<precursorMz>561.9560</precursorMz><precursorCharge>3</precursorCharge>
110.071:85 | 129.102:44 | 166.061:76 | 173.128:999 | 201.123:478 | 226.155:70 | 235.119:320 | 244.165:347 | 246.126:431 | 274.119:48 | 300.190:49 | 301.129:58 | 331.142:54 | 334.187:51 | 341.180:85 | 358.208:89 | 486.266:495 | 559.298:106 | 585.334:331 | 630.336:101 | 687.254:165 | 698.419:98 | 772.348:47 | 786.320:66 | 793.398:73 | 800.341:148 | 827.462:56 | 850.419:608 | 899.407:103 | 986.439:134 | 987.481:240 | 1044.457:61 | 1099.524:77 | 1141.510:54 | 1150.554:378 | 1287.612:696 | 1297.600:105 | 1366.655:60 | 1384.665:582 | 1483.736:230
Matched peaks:
m/z 244.165: y2
m/z 358.208: y3
m/z 486.266: y5
m/z 585.334: y6
m/z 698.419: y7
m/z 827.462: y8
m/z 1150.554: y10
m/z 1287.612: y11
m/z 1384.665: y12
m/z 1483.736: y13
m/z 201.123: b2
m/z 300.190: b3
m/z 986.439: b8
m/z 1099.524: b9
m/z 129.102: y1-H2O
m/z 226.155: y2-H2O
m/z 341.180: y3-NH3
m/z 1366.655: y12-H2O
m/z 173.128: a2
m/z 235.119: internal PH
m/z 301.129: internal HY
m/z 334.187: internal VPH
m/z 687.254: internal PHYC[+57.0215]E
m/z 800.341: internal PHYC[+57.0215]EL
m/z 110.071: imm(H)
Peptide candidates:
* SLVPHYC[+57.0215]ELVGANPK | 99%
Modifications: carbamidomethylation on C7
Chemical formula: C75H118N20O22S
Calculated monoisotopic mass: 1682.8450 Da
Bonds covered: 10 of 14

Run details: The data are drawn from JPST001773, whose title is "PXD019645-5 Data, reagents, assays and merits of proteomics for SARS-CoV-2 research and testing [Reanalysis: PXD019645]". For digestion, trypsin was used. The mass spectrometer used for acquisition was Orbitrap Fusion Lumos.